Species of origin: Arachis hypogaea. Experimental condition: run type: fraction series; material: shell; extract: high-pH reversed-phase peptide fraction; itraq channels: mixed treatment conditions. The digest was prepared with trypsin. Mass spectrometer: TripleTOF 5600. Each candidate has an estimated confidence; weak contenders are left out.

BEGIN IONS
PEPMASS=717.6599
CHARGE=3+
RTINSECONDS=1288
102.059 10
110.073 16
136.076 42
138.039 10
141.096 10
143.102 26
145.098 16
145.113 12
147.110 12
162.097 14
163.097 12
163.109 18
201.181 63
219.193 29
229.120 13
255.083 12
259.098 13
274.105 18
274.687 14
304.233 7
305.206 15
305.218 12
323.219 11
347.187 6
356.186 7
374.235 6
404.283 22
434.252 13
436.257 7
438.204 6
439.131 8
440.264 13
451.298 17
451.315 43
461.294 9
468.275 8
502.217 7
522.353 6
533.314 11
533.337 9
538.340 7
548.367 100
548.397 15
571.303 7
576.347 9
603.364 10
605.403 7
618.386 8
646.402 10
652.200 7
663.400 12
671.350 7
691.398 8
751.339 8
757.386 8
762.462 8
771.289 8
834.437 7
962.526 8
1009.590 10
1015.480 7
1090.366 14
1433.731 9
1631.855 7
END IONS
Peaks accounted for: y1 (451.32), y2 (548.37), y2²⁺ (274.69), y3 (663.40), y4 (762.46), b3 (439.13), b10 (1090.37), b6-H2O (652.20), immonium Y (136.08)
First choice: YC[+57.0215]DGSSFTGDVEAVDPK[+304.2054] (prob. 90%)
Modifications: carbamidomethylation on C2 and an iTRAQ 8-plex tag on K17; Chemical formula: C85[13C]7H139N22[15N]O34S; Cleavages seen: 6 of 16; Precursor neutral mass: 2149.958 Da; Residues whose order the peaks leave open: Y1-D3, G4-D10, V11-A13